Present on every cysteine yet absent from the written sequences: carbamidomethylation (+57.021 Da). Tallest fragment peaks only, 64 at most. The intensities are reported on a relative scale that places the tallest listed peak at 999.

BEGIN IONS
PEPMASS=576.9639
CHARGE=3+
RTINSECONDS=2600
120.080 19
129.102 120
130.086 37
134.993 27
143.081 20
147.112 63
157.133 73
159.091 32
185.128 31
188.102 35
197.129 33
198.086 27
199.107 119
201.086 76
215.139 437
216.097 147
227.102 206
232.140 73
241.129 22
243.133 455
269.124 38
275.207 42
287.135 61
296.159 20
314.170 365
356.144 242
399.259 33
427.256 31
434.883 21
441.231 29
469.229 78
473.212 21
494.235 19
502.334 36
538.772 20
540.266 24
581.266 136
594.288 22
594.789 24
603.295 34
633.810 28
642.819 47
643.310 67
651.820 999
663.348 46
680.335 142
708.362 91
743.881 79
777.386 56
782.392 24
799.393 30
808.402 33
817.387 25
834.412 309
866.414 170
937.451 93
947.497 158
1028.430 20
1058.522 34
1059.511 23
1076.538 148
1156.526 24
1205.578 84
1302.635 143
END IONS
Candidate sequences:
1. LEALPEELGN(deam)CGGLKK | 99%
Theoretical neutral mass: 1727.8764 Da; From protein: Volume-regulated anion channel subunit LRRC8E (LRRC8E, Q6NSJ5); Location: 757-772; Protein's organism: Homo sapiens; Precursor neutral mass: 1727.870 Da
Peak assignments: 147.11 (y1), 275.21 (y2), 502.33 (y5), 777.39 (y7), 834.41 (y8), 947.50 (y9), 1076.54 (y10), 538.77 (y10²⁺), 1205.58 (y11), 603.30 (y11²⁺), 1302.64 (y12), 651.82 (y12²⁺), 708.36 (y13²⁺), 743.88 (y14²⁺), 808.40 (y15²⁺), 243.13 (b2), 314.17 (b3), 427.26 (b4), 782.39 (b7), 129.10 (y1-H2O), 130.09 (y1-NH3), 817.39 (y8-NH3), 1058.52 (y10-H2O), 1059.51 (y10-NH3), 594.29 (y11-H2O²⁺), 642.82 (y12-H2O²⁺), 643.31 (y12-NH3²⁺), 799.39 (y15-H2O²⁺), 296.16 (b3-H2O), 215.14 (a2), 399.26 (a4), 157.13 (int. AL-CO), 185.13 (int. AL), 199.11 (int. PE-CO), 201.09 (int. EA), 227.10 (int. PE), 356.14 (int. PEE), 469.23 (int. LPEE), 594.79 (y11-H2O²⁺ 13C)
Probable second peptide in the scan: NTAWVSFDGR, 2+, precursor 576.77. Ions: 216.10 (b2), 232.14 (y2), 287.14 (b3), 473.21 (b4), 494.24 (y4), 581.27 (y5), 680.34 (y6), 866.41 (y7), 937.45 (y8)

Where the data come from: Source species: Homo sapiens. The digest was prepared with trypsin. Peptide fragmentation: HCD.